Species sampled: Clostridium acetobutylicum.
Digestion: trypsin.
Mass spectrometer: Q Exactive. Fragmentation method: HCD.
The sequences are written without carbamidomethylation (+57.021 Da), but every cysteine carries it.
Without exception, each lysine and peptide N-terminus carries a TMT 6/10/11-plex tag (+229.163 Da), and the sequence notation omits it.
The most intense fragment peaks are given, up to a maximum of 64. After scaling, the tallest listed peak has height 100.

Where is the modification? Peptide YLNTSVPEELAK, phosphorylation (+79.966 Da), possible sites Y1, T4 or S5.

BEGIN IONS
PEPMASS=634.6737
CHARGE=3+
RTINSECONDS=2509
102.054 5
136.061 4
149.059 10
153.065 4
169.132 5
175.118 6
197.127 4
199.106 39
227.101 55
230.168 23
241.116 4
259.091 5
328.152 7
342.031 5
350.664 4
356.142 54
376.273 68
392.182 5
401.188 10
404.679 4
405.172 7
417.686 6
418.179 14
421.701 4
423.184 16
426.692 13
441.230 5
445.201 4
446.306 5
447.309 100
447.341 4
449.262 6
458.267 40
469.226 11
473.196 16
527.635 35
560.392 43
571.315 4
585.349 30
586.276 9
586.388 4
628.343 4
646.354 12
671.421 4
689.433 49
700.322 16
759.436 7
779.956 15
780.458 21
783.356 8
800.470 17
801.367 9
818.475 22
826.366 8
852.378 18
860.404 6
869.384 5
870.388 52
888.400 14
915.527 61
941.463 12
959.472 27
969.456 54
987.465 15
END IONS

Position of the modification: Y1. Written out: Y(ph)LNTSVPEELAK. What is seen for b1 at 473.196, b2 at 586.276 and b3 at 700.322 fits Y1 and does not fit T4. The signal assigned to b1 at 473.196, b2 at 586.276 and b3 at 700.322 is compatible with Y1 and not with S5.

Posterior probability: 99%
Matched peaks: 376.27 is y1, 447.31 is y2, 560.39 is y3, 689.43 is y4, 818.48 is y5, 915.53 is y6, 458.27 is y6²⁺, 473.20 is b1, 586.28 is b2, 700.32 is b3, 801.37 is b4, 888.40 is b5, 987.47 is b6, 671.42 is y4-H2O, 800.47 is y5-H2O, 449.26 is y6-H2O²⁺, 783.36 is b4-H2O, 870.39 is b5-H2O, 969.46 is b6-H2O, 445.20 is a1, 860.40 is a5, 959.47 is a6, 169.13 is internal VP-CO, 197.13 is internal VP, 199.11 is internal PE-CO, 227.10 is internal PE, 259.09 is internal EE, 356.14 is internal PEE, 469.23 is internal PEEL, 102.05 is Imm-E, 230.17 is cleaved tag